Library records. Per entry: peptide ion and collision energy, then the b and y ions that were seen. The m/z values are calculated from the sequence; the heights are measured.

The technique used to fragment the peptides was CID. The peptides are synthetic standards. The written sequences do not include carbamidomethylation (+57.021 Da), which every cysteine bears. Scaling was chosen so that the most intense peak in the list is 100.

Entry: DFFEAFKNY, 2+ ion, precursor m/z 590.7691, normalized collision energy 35
182.081 18 y1+
263.103 33 b2+
286.147 1 y4++
296.124 40 y2+
386.187 1 y6++
410.171 26 b3+
424.219 66 y3+
443.211 2 b7++
459.721 40 y7++
500.232 25 b8++
533.256 3 y8++
539.214 35 b4+
571.287 80 y4+
610.251 45 b5+
642.325 67 y5+
757.319 99 b6+
771.367 62 y6+
885.414 52 b7+
918.436 72 y7+
999.457 100 b8+
1065.504 1 y8+

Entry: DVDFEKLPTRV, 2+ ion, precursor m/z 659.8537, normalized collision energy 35
215.103 8 b2+
274.187 2 y2+
293.190 1 y5++
330.130 3 b3+
357.237 4 y6++
375.235 3 y3+
421.758 2 y7++
424.213 1 b7++
472.288 19 y4+
477.198 4 b4+
495.293 8 y8++
523.264 5 b9++
552.806 30 y9++
585.372 13 y5+
601.314 100 b10++
602.340 77 y10++
606.241 10 b5+
713.467 7 y6+
734.336 5 b6+
842.509 4 y7+
847.420 10 b7+
944.472 7 b8+
989.578 3 y8+
1045.520 1 b9+
1104.605 7 y9+
1201.621 1 b10+
1203.673 1 y10+

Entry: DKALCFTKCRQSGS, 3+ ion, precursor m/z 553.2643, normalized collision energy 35
163.071 1 y2+
244.129 3 b2+
250.103 1 y3+
315.166 2 b3+
347.650 1 y6++
368.178 1 b6++
378.162 1 y4+
411.698 2 y7++
418.702 1 b7++
428.250 2 b4+
462.222 1 y8++
482.750 2 b8++
534.263 9 y5+
535.756 19 y9++
588.281 1 b5+
615.771 7 y10++
672.313 31 y11++
694.294 5 y6+
704.845 2 b11++
707.832 100 y12++
735.349 1 b6+
748.361 2 b12++
771.879 1 y13++
776.872 4 b13++
822.389 2 y7+
836.397 1 b7+
923.436 1 y8+
964.492 1 b8+
1070.505 1 y9+
1230.535 1 y10+
1343.620 1 y11+